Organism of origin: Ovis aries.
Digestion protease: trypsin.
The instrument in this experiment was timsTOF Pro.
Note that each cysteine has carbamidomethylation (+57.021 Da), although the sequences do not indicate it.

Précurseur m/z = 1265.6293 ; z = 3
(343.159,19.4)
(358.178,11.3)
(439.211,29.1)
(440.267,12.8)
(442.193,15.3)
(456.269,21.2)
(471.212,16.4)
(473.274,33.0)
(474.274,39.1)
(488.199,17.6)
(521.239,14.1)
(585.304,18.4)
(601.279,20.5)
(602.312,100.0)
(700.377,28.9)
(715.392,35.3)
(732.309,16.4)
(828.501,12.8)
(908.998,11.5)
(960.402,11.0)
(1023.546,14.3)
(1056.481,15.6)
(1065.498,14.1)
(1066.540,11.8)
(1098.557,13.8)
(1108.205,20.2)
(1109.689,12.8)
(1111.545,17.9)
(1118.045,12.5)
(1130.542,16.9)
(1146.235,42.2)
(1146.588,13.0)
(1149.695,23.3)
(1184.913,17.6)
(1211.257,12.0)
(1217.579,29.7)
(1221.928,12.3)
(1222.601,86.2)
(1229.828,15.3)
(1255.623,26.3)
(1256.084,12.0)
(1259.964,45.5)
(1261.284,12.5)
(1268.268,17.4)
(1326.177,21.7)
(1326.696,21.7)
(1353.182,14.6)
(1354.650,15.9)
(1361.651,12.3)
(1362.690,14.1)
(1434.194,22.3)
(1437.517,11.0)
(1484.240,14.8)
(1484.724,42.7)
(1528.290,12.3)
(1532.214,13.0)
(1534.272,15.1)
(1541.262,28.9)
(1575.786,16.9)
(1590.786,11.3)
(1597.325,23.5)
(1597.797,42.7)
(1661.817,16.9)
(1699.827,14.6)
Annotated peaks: {"y4": 473.274, "y5 +E": 602.312, "y6 +L": 715.392, "y23²⁺": 1326.177, "y28²⁺": 1597.797, "b4": 488.199, "b5 +L": 601.279, "b8 +EET": 960.402, "b22²⁺": 1255.623, "b29²⁺": 1661.817, "y3-NH3": 343.159, "y24-NH3²⁺": 1353.182, "b27-NH3²⁺": 1532.214, "parent-NH3³⁺": 1259.964}
Best match: (+43.01)-TIDDLEETLASAKEENVEIHQTLDQTLLELNNL
P(correct): 30%
Could also be: none of these [70%]